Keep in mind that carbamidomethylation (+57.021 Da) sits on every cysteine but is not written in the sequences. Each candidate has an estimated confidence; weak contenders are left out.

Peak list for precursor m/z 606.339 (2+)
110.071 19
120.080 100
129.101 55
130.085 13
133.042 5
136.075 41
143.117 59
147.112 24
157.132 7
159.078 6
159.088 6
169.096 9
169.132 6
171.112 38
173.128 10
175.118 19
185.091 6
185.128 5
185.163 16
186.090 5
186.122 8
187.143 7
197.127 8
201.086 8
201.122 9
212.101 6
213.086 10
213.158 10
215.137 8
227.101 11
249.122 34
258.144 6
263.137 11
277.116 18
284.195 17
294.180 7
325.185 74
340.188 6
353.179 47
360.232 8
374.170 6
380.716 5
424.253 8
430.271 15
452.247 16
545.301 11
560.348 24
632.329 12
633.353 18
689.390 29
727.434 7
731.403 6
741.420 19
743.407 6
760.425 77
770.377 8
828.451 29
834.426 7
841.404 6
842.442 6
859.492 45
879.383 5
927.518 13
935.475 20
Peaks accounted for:
- y1-H2O, 129.101
- y1-NH3, 130.085
- y1, 147.112
- a3, 212.101
- int SIG, 258.144
- int IVA, 284.195
- a4, 325.185
- b4, 353.179
- y3, 360.232
- y7++, 380.716
- a5, 424.253
- b5, 452.247
- y5, 560.348
- y6, 689.390
- y7, 760.425
- b9-H2O, 834.426
- y8, 859.492
Top hit: (pyro)-QAGIVAESIGRK (prob. 0.99)
Modified residues: cyclisation to pyroglutamate on the N-terminus; Calculated monoisotopic mass: 1210.6670 Da; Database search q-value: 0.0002; Residues whose order the peaks leave open: Q1-I4, S8-I9, G10-R11

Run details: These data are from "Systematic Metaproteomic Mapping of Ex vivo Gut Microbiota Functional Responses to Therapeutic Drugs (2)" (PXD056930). Recorded for this sample: organism: human gut metagenome; material: feces (ex vivo cultured gut microbiota). Digestion protease: trypsin. Run on Orbitrap Exploris 480, fragmented with HCD.